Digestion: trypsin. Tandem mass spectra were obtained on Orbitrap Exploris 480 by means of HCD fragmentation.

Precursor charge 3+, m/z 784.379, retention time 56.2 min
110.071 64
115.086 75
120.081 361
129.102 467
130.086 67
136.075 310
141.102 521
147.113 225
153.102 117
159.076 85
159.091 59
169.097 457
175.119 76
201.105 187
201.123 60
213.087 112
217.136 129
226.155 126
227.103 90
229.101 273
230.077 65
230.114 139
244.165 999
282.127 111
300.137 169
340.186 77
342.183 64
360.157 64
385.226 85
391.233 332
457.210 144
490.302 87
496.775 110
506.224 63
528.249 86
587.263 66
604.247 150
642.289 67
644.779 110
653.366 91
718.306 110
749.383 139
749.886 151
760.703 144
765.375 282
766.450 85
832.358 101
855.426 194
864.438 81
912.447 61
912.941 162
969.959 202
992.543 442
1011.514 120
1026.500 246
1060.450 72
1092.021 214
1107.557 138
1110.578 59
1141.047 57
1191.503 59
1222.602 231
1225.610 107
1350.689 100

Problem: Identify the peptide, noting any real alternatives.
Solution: APMIDNPDFKDDPELYVFPK, 0.99

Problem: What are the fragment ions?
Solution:
147.113  y1
244.165  y2
391.233  y3
490.302  y4
653.366  y5
766.450  y6
992.543  y8
496.775  y8++
1222.602  y10
1350.689  y11
749.383  y12++
855.426  y14++
912.447  y15++
969.959  y16++
1026.500  y17++
1092.021  y18++
760.703  y19+++
169.097  b2
300.137  b3
528.249  b5
642.289  b6
129.102  y1-H2O
130.086  y1-NH3
226.155  y2-H2O
282.127  b3-H2O
141.102  a2
201.105  internal PM-CO
213.087  internal PD
227.103  internal PE
229.101  internal PM
230.077  internal DN
340.186  internal PEL
342.183  internal PMI
360.157  internal MID
457.210  internal PMID
506.224  internal DFKD
718.306  internal PDFKDD
120.081  F immonium
136.075  Y immonium
749.886  y12++ 13C